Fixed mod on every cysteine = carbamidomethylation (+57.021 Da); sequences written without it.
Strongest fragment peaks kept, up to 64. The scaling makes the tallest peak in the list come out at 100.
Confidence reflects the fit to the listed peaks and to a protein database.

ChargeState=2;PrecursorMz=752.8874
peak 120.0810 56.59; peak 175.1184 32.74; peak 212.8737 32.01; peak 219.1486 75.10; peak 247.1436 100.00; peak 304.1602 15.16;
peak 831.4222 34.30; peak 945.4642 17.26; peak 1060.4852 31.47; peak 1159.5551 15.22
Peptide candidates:
* VFVVDNPTTVEER 99%
PTMs: none; Matched intensity: 92%; Bonds covered: 7 of 12; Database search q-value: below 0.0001; Neutral mass: 1503.760 Da; Order not fixed by the main ion series: V1-F2, P7-E11
Peak annotations: 175.1184 y1 | 304.1602 y2 | 831.4222 y7 | 945.4642 y8 | 1060.4852 y9 | 1159.5551 y10 | 247.1436 b2 | 219.1486 a2 | 120.0810 imm F

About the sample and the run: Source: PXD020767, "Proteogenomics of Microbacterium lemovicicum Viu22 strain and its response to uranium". Sample from Microbacterium sp. LEw-1055. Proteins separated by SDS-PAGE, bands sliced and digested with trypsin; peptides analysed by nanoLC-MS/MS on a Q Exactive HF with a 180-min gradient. Experimental condition: strain: Viu22. The proteins underwent trypsin digestion. Analysis was carried out on Q Exactive HF.